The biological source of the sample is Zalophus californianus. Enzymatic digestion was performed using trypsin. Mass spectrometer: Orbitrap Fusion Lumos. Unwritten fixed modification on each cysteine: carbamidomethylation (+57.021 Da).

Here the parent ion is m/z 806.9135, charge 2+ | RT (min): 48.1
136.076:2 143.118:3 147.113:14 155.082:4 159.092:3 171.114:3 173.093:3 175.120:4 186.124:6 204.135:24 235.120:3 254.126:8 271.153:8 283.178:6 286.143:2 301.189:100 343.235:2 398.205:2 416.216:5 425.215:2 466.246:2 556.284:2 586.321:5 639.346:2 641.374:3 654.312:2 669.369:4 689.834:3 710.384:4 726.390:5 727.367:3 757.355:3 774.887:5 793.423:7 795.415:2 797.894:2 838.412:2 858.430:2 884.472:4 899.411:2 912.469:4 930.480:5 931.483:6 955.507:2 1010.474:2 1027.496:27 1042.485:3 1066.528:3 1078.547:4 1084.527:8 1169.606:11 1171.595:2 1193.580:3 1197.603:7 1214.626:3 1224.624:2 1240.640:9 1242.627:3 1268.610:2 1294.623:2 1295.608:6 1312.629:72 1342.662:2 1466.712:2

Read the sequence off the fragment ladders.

With a charge of 2+, the precursor at m/z 806.9135 amounts to 1611.812 Da as a neutral molecule.

y series, read from the C-terminus, beginning at water plus a proton (19.018):
y1 147.113: +128.095 = K
y2 204.135: +57.022 = G
y3 301.189: +97.054 = P
y4 416.216: +115.027 = D
y6 586.321: +170.105 = a gap that could be A + V, or G + L/I
y(n) 1342.662: +756.341 = a stretch of undetermined residues
Subtracting the last y ion from MH+: 270.16 = a gap that could be N + R

b series, read from the N-terminus, starting from a proton (1.007):
b2 271.153: +270.146 = a gap that could be N + R
b(n) 556.284: +285.131 = a gap that could be E + R, or V + W
b(n) 669.369: +113.085 = L/I
b(n) 726.390: +57.021 = G
b(n) 912.469: +186.079 = W
b(n) 1027.496: +115.027 = D
b(n) 1084.527: +57.031 = G
b(n) 1197.603: +113.076 = L/I
b(n) 1312.629: +115.026 = D
b(n) 1466.712: +154.083 = a gap that could be G + P
Interval from the last b ion to the full peptide (MH+ less H2O): 128.10 = K

From these steps alone: <270.146><285.131>LGWDGLDPGK. I and L are not distinguished.

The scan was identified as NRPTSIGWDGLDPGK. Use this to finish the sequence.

NR weighs 270.144, for the gap of 270.146.
PTS weighs 285.132, for the gap of 285.131.
Its calculated mass is 1611.801 Da, and the precursor gives 1611.812.

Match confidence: almost certain, 99%
Peaks accounted for: IG-CO internal at 143.118; y1+ at 147.113; PG internal at 155.082; immonium W at 159.092; IG internal at 171.114; y2-H2O+ at 186.124; y2+ at 204.135; b2-NH3+ at 254.126; b2+ at 271.153; y3-H2O+ at 283.178; PTS internal at 286.143; y3+ at 301.189; y4-H2O+ at 398.205; y4+ at 416.216; b5+ at 556.284; y6+ at 586.321; a6+ at 641.374; b6+ at 669.369; b7+ at 726.390; precursor-H2O++ at 797.894; a8+ at 884.472; b8+ at 912.469; b9-NH3+ at 1010.474; b9+ at 1027.496; b10+ at 1084.527; a11+ at 1169.606; b11+ at 1197.603; b12-H2O+ at 1294.623; b12-NH3+ at 1295.608; b12+ at 1312.629; y13+ at 1342.662; b14+ at 1466.712